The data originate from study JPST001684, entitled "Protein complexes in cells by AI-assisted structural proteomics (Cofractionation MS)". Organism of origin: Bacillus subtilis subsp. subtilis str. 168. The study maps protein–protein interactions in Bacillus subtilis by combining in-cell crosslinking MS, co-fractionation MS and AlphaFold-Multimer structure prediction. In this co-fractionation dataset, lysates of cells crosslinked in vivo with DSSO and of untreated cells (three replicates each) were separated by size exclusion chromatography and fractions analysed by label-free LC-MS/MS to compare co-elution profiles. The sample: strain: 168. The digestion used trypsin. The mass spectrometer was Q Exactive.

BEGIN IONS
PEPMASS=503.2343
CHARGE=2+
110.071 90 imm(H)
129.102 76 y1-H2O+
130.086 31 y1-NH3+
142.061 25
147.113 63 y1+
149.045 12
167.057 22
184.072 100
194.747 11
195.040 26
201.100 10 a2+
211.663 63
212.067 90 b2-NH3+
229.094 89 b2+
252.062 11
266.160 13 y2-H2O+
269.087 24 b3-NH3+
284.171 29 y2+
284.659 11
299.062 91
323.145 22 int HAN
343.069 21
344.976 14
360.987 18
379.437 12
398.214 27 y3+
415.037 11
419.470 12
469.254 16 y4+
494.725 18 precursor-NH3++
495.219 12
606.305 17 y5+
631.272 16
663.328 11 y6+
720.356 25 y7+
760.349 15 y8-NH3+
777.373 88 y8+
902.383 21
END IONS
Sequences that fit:
#1 NNGGGHANHK [99%]
Modified residues: none | Chemical formula: C39H60N18O14 | Theoretical neutral mass: 1004.4536 Da | Error: +0.4 ppm | Bonds covered: 8 of 9 | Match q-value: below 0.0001 | Source protein: Superoxide dismutase [Mn] (sodA, P54375) | Residues: 74-83 | Organism: Bacillus subtilis | Precursor neutral mass: 1004.454 Da